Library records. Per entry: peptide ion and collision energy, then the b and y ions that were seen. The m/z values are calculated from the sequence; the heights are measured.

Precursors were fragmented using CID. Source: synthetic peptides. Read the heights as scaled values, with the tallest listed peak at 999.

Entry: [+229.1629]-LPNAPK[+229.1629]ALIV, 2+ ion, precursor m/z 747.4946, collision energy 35
343.25 450 b(1)
344.25 40 y(3)
540.35 80 b(6)^2+
554.35 50 b(3)
575.87 140 b(7)^2+
576.37 140 y(9)^2+
625.39 110 b(4)
632.41 699 b(8)^2+
688.96 859 b(9)^2+
869.60 200 y(6)
940.64 60 y(7)
1054.68 30 y(8)
1150.73 40 b(7)
1151.73 999 y(9)

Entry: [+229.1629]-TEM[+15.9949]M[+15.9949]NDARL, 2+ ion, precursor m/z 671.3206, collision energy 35
359.24 480 y(3)
460.26 50 b(2)
605.77 60 b(8)^2+
607.30 999 b(3)
882.38 20 y(7)
983.40 310 b(6)
1054.44 10 b(7)

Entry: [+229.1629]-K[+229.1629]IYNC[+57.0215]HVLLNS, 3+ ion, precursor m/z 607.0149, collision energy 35
220.09 44 y(2)
333.18 22 y(3)
341.70 22 y(6)^2+
446.26 44 y(4)
545.33 22 y(5)
569.33 89 b(5)^2+
587.43 67 b(1)
637.86 488 b(6)^2+
687.39 999 b(7)^2+
743.93 910 b(8)^2+
800.48 555 b(9)^2+

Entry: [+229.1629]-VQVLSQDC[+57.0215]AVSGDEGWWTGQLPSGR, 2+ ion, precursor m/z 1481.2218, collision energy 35
416.23 10 y(4)
457.30 120 b(2)
529.31 20 y(5)
556.37 130 b(3)
657.37 10 y(6)
669.45 150 b(4)
714.39 60 y(7)
744.85 10 y(13)^2+
756.48 70 b(5)
773.36 40 y(14)^2+
815.44 110 y(8)
816.87 40 y(15)^2+
866.41 90 y(16)^2+
884.54 70 b(6)
901.93 70 y(17)^2+
981.94 30 y(18)^2+
999.57 480 b(7)
1001.52 230 y(9)
1039.46 40 y(19)^2+
1103.48 30 y(20)^2+
1147.00 80 y(21)^2+
1159.60 180 b(8)
1187.60 170 y(10)
1203.54 70 y(22)^2+
1230.64 290 b(9)
1244.62 340 y(11)
1253.08 100 y(23)^2+
1317.11 140 y(24)^2+
1329.70 500 b(10)
1373.66 709 y(12)
1416.74 999 b(11)
1545.71 120 y(14)
1588.78 330 b(13)
1632.74 300 y(15)
1717.83 120 b(14)
1731.81 120 y(16)
1774.85 80 b(15)
1802.85 80 y(17)
1960.93 50 b(16)
1962.88 280 y(18)

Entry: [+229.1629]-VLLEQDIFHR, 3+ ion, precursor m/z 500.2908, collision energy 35
156.59 12 y(2)^2+
175.12 171 y(1)
230.13 73 y(3)^2+
286.67 158 y(4)^2+
312.18 207 y(2)
329.24 73 b(1)
344.18 110 y(5)^2+
408.21 158 y(6)^2+
442.32 487 b(2)
459.25 938 y(3)
472.73 183 y(7)^2+
529.27 24 y(8)^2+
555.41 792 b(3)
572.33 305 y(4)
585.82 12 y(9)^2+
662.88 195 b(9)^2+
684.45 999 b(4)
687.36 500 y(5)
812.51 61 b(5)
815.42 146 y(6)
927.53 353 b(6)
944.46 24 y(7)
1040.62 49 b(7)
1187.69 37 b(8)

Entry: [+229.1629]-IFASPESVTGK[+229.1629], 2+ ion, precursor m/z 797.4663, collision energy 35
343.25 260 b(1)
376.28 90 y(1)
433.30 150 y(2)
473.77 20 y(7)^2+
490.32 280 b(2)
534.34 310 y(3)
561.36 360 b(3)
626.34 50 y(10)^2+
633.41 100 y(4)
648.39 739 b(4)
720.45 280 y(5)
745.44 20 b(5)
849.49 40 y(6)
874.49 160 b(6)
946.54 999 y(7)
961.52 70 b(7)
1033.57 380 y(8)
1060.59 80 b(8)
1104.61 240 y(9)
1161.64 60 b(9)
1218.66 40 b(10)
1251.68 410 y(10)

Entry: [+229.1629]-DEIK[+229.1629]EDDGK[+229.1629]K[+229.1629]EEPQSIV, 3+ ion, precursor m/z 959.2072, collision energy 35
345.20 93 b(1)
446.26 23 y(4)
472.79 23 b(4)^2+
474.24 93 b(2)
537.32 58 b(5)^2+
543.31 105 y(5)
587.32 46 b(3)
594.83 302 b(6)^2+
652.34 825 b(7)^2+
672.36 128 y(6)
680.85 23 b(8)^2+
758.46 35 y(9)^2+
786.97 999 y(10)^2+
801.40 93 y(7)
844.49 929 y(11)^2+
859.48 151 b(9)^2+
902.00 232 y(12)^2+
944.58 46 b(4)
1038.11 105 b(10)^2+
1073.62 116 b(5)
1102.63 302 b(11)^2+
1145.15 163 y(14)^2+
1158.66 116 y(8)
1167.15 384 b(12)^2+
1188.65 523 b(6)
1201.69 139 y(15)^2+
1266.21 116 y(16)^2+
1279.71 46 b(14)^2+
1303.68 976 b(7)
1360.70 720 b(8)
1572.94 244 y(10)
1687.96 105 y(11)
1802.99 12 y(12)

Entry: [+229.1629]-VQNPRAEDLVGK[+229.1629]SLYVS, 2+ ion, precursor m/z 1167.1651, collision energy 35
457.30 30 b(2)
570.30 20 b(8)^2+
571.34 30 b(3)
626.85 40 b(9)^2+
668.39 20 b(4)
676.38 10 b(10)^2+
824.49 40 b(5)
833.47 30 y(13)^2+
882.00 30 y(14)^2+
883.52 180 b(12)^2+
895.53 30 b(6)
925.56 50 y(6)
927.04 120 b(13)^2+
939.02 160 y(15)^2+
982.58 130 y(7)
983.58 360 b(14)^2+
1003.05 30 y(16)^2+
1024.57 120 b(7)
1065.11 879 b(15)^2+
1081.65 40 y(8)
1114.64 999 b(16)^2+
1139.60 599 b(8)
1194.73 280 y(9)
1252.68 30 b(9)
1309.76 50 y(10)
1351.75 100 b(10)
1408.77 40 b(11)
1438.80 20 y(11)
1509.84 30 y(12)
1762.99 30 y(14)
1877.03 300 y(15)

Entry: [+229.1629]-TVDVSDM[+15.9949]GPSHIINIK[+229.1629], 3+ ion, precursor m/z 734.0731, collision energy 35
376.28 321 y(1)
483.82 107 y(6)^2+
489.36 178 y(2)
545.31 321 b(3)
575.86 107 y(8)^2+
603.40 392 y(3)
604.37 285 y(9)^2+
644.38 71 b(4)
677.89 749 y(10)^2+
686.32 500 b(11)^2+
716.49 999 y(4)
742.87 143 b(12)^2+
778.92 36 y(12)^2+
799.41 250 b(13)^2+
828.45 285 y(13)^2+
829.57 428 y(5)
846.44 606 b(6)
856.43 36 b(14)^2+
885.97 36 y(14)^2+
912.97 143 b(15)^2+
935.50 36 y(15)^2+
966.63 71 y(6)
993.48 71 b(7)
1050.50 71 b(8)
1234.58 36 b(10)

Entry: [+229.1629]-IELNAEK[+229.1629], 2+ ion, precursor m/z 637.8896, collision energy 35
343.25 450 b(1)
376.28 689 y(1)
472.30 899 b(2)
505.32 280 y(2)
576.36 370 y(3)
585.38 380 b(3)
690.40 589 y(4)
699.42 360 b(4)
770.46 250 b(5)
803.48 789 y(5)
899.50 529 b(6)
932.53 999 y(6)

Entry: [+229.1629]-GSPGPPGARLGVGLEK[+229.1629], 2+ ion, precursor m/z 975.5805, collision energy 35
374.22 234 b(2)
376.28 519 y(1)
471.28 26 b(3)
505.32 91 y(2)
528.30 117 b(4)
560.33 39 b(10)^2+
586.37 13 y(9)^2+
618.40 65 y(3)
625.35 13 b(5)
638.37 91 b(12)^2+
666.88 156 b(13)^2+
675.42 260 y(4)
711.94 104 y(12)^2+
722.40 78 b(6)
740.45 26 y(13)^2+
774.49 169 y(5)
779.42 78 b(7)
787.95 675 b(15)^2+
788.97 999 y(14)^2+
831.51 52 y(6)
832.49 298 y(15)^2+
850.46 156 b(8)
944.60 402 y(7)
1006.56 91 b(9)
1100.70 52 y(8)
1119.65 104 b(10)
1171.74 65 y(9)
1176.67 65 b(11)
1228.76 65 y(10)
1275.74 156 b(12)
1325.81 52 y(11)
1332.76 78 b(13)
1422.86 221 y(12)
1445.84 91 b(14)
1479.88 78 y(13)
1574.89 597 b(15)
1576.94 636 y(14)
1663.97 52 y(15)

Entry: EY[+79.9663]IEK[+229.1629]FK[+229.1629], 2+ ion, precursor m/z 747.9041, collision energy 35
373.08 20 b(2)
376.28 679 y(1)
486.16 50 b(3)
486.74 60 b(5)^2+
505.33 120 y(4)^2+
523.34 330 y(2)
560.27 210 b(6)^2+
561.87 170 y(5)^2+
615.21 130 b(4)
683.38 999 y(6)^2+
880.60 60 y(3)
972.46 60 b(5)
1009.64 30 y(4)
1119.53 150 b(6)
1122.73 10 y(5)

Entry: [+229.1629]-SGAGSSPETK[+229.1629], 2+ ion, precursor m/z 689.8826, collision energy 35
317.20 228 b(1)
374.22 202 b(2)
376.28 784 y(1)
395.73 13 y(5)^2+
445.26 468 b(3)
477.32 923 y(2)
502.28 253 b(4)
503.27 89 y(8)^2+
531.79 291 y(9)^2+
589.31 544 b(5)
606.37 63 y(3)
703.42 911 y(4)
773.40 38 b(7)
790.45 594 y(5)
877.48 215 y(6)
902.44 999 b(8)
934.50 531 y(7)
1003.49 417 b(9)
1005.54 215 y(8)
1062.56 468 y(9)